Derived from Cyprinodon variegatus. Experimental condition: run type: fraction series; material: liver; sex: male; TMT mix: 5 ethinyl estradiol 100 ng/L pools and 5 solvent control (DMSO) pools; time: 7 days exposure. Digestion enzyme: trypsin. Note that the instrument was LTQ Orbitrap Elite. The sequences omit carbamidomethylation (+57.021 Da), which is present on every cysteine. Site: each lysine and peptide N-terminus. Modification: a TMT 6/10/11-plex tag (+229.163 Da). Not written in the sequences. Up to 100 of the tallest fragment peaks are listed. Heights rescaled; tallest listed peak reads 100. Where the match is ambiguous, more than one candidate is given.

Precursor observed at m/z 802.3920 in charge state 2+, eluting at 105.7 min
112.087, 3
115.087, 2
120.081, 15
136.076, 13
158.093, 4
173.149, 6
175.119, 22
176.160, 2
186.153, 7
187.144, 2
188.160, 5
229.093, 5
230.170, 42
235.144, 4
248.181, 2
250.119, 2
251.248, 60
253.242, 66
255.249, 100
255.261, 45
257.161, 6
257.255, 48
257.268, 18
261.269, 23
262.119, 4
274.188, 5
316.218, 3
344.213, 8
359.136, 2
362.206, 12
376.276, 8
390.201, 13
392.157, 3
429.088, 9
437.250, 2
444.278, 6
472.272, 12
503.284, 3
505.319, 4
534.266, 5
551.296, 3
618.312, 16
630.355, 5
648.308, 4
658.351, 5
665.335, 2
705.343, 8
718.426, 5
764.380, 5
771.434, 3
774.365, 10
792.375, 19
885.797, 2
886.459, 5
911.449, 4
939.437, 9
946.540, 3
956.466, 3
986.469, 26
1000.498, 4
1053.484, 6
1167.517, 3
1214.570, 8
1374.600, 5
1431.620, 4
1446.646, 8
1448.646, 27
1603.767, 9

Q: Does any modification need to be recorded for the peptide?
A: None.

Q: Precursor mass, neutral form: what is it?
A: 1602.769 Da, the result of (m/z minus 1.00728) times 2.

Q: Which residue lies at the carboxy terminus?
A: R (arginine).

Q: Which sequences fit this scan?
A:
1. CLDSSFNNYVR (secure)

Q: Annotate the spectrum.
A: tag ion (230.170), y8+ (986.469), y1+ (175.119), b5+ (792.375), b3+ (618.312), F immonium (120.081), Y immonium (136.076), b1+ (390.201), a1+ (362.206), b5-H2O+ (774.365), b6+ (939.437), precursor+ (1603.767), b4+ (705.343), y10+ (1214.570), b7+ (1053.484), y2-NH3+ (257.161), y2+ (274.188), y4-NH3+ (534.266), a5+ (764.380), y1-NH3+ (158.093), y5-NH3+ (648.308), a6+ (911.449), b2+ (503.284), internal-NNY (392.157), R-NH3 immonium (112.087), y4+ (551.296), y5+ (665.335), y3+ (437.250)

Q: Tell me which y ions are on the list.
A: y1, y2, y3, y4, y5, y8 and y10.

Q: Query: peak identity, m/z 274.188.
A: The ion y2+ gives the peak at m/z 274.188; it corresponds to the last 2 residues (VR), charge 1+.